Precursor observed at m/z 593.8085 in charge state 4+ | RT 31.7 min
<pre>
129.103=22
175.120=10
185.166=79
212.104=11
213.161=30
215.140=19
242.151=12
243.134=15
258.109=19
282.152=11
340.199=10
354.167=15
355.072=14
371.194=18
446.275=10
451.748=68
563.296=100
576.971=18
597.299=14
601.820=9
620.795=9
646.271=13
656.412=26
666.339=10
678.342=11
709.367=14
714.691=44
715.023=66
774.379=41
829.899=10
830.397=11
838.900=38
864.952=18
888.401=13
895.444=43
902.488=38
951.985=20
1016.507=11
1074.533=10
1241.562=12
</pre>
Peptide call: VLQEILESEEKGDPNKPSGFR - high, 99%
PTMs: none; Elemental formula: C103H166N28O36; Error: +1.2 ppm; Species: Homo sapiens
Explained peaks: 175.120 = y(1)+, 563.296 = y(5)+, 282.152 = y(5)++, 902.488 = y(8)+, 451.748 = y(8)++, 1074.533 = y(10)+, 601.820 = y(11)++, 666.339 = y(12)++, 774.379 = y(14)++, 838.900 = y(15)++, 895.444 = y(16)++, 597.299 = y(16)+++, 951.985 = y(17)++, 1016.507 = y(18)++, 213.161 = b(2)+, 829.899 = y(15)-H2O++, 185.166 = a(2)+, 212.104 = PN internal, 215.140 = EI-CO internal, 242.151 = LQ internal, 243.134 = EI internal, 258.109 = QE internal, 340.199 = PNK internal, 371.194 = LQE internal, 830.397 = y(15)-H2O++ isotope

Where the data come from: In terms of species, the sample is from Homo sapiens. Method used for fragmentation: HCD.